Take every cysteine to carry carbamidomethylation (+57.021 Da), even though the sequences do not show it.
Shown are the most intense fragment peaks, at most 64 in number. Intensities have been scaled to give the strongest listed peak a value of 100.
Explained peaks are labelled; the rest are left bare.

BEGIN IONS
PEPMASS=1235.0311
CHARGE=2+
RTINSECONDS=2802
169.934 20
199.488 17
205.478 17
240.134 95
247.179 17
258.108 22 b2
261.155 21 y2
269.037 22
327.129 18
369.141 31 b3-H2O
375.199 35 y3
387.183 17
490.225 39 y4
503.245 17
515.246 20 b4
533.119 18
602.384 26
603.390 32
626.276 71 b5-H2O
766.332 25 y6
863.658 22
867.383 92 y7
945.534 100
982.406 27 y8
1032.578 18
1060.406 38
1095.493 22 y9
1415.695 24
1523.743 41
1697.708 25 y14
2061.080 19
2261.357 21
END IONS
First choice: EQEKEQNEETELDTFEDNNK
Confidence: 0.99
Close rivals: n/a
Backbone bonds with an ion: 10 of 19
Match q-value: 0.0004
Source protein: Pescadillo homolog (NOP7, P53261)
Protein positions: 321-340
Organism: Saccharomyces cerevisiae
Measured neutral mass: 2468.048 Da
Order not fixed by the main ion series: E1-Q2, E3-K4, E5-Q6, N7-E11, F15-E16, N19-K20

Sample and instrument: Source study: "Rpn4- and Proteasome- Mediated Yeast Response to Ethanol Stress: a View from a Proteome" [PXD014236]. The biological material was derived from Saccharomyces cerevisiae. Sample details: medium: YPD. The peptides come from proteins digested with trypsin. The data come from Q Exactive HF.